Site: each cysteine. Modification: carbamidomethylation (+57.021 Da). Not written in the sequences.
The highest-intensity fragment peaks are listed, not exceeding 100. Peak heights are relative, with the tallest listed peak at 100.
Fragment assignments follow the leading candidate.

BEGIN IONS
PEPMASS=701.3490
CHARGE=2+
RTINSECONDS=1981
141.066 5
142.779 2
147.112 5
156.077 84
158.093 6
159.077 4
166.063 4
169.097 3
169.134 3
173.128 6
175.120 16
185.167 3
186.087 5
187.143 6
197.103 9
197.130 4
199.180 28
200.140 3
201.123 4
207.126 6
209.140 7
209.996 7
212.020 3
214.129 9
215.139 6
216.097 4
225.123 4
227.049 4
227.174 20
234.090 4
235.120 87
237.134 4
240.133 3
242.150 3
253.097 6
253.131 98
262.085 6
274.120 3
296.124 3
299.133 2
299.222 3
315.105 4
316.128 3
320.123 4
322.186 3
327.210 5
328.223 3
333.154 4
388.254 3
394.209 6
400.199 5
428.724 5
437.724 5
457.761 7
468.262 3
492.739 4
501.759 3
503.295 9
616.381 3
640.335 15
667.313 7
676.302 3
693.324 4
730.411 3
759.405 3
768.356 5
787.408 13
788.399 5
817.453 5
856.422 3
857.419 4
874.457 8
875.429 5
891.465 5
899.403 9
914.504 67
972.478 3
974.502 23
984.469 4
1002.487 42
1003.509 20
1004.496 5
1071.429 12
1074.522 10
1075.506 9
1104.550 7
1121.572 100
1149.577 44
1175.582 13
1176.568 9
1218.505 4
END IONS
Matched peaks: y1+ = 156.08 | b2-NH3+ = 197.10 | b2+ = 214.13 | y2-H2O+ = 235.12 | y2+ = 253.13 | a3+ = 299.22 | b3+ = 327.21 | b7++ = 394.21 | y3+ = 400.20 | b8-H2O++ = 428.72 | b8++ = 437.72 | b9++ = 501.76 | b6+ = 640.34 | b7+ = 787.41 | b8-H2O+ = 856.42 | b8-NH3+ = 857.42 | b8+ = 874.46 | a9+ = 974.50 | b9+ = 1002.49 | a10+ = 1121.57 | b10+ = 1149.58
Suggested sequence: GRLPSEFSQFPH, very high
Theoretical neutral mass: 1400.6837 Da; Precursor mass error: -0.2 ppm; Intensity explained: 55%; Backbone bonds with an ion: 8 of 11; Protein: Semenogelin-1 (SEMG1, P04279); Cleavage: one end was not made by the enzyme

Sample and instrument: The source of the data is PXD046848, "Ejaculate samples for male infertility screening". Sample species: Homo sapiens. Digestion: trypsin. Run on Q Exactive HF.